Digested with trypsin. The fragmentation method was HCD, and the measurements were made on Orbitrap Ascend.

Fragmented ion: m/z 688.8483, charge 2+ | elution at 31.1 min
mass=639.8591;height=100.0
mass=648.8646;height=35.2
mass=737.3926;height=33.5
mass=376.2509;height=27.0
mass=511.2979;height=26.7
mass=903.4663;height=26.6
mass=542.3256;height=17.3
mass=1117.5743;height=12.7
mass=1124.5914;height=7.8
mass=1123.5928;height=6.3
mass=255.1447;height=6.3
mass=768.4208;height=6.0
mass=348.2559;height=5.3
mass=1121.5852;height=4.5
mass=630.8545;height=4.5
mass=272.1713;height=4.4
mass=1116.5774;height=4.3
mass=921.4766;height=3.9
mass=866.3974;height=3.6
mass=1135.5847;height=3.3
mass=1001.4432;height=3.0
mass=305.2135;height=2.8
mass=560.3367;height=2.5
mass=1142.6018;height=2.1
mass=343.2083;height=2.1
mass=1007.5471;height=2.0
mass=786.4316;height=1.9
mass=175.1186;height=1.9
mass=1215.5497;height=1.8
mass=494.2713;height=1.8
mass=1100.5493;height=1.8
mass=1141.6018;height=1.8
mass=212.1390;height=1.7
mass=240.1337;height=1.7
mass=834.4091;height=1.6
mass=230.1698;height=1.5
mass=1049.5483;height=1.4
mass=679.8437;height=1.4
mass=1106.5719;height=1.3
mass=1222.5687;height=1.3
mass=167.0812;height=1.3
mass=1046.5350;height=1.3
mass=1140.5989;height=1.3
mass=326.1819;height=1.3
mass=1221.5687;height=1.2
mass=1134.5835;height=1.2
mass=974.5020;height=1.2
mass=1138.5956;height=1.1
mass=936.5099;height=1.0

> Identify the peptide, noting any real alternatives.
- (+304.21)-APS(+79.97)PEPAAPR, probability 99%

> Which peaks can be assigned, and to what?
639.86 p-H3PO4++ | 737.39 y7 | 376.25 b1 | 511.30 y5 | 903.47 y9-H3PO4 | 542.33 b3-H3PO4 | 255.14 y2-NH3 | 768.42 b5-H3PO4 | 348.26 a1 | 272.17 y2 | 866.40 b5 | 1001.44 y9 | 305.21 tag ion | 343.21 y3 | 1007.55 b8-H3PO4 | 175.12 y1 | 494.27 y5-NH3 | 240.13 PAA internal | 679.84 p-H2O++ | 326.18 y3-NH3 | 936.51 b7-H3PO4

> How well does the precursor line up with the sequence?
Theoretical m/z = 688.8484, thus error = -0.1 ppm.

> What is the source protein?
B-cell lymphoma 3 protein (BCL3, P20749), residues 39 to 48.